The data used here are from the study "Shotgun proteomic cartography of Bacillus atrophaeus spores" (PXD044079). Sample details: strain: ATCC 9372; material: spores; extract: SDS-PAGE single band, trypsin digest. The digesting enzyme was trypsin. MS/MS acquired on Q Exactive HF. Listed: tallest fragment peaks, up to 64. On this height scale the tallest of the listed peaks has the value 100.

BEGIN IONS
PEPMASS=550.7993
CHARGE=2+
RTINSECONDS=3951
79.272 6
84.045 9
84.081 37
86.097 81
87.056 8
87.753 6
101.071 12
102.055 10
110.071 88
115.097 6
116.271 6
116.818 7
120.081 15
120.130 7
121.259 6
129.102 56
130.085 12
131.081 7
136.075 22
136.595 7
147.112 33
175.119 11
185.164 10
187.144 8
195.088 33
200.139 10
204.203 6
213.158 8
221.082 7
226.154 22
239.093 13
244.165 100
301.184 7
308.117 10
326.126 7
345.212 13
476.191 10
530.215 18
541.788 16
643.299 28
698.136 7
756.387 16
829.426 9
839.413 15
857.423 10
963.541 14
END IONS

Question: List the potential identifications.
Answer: HGMGFILTPK
Match confidence: 0.99

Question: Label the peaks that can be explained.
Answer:
84.08	immonium K-NH3
86.10	immonium L/I
110.07	immonium H
120.08	immonium F
129.10	y1-H2O
130.09	y1-NH3
147.11	y1
195.09	b2
226.15	y2-H2O
244.17	y2
308.12	b3-H2O
326.13	b3
345.21	y3
530.22	b5
541.79	prec-H2O++
643.30	b6
756.39	b7
839.41	b8-H2O
857.42	b8
963.54	y9

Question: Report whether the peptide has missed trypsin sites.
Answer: None present.

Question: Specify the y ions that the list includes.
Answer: y1, y2, y3 and y9.

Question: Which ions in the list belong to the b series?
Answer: b2, b3, b5, b6, b7 and b8.

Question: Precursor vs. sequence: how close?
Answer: The calculated m/z equals 550.7997; accordingly, the error equals -0.7 ppm.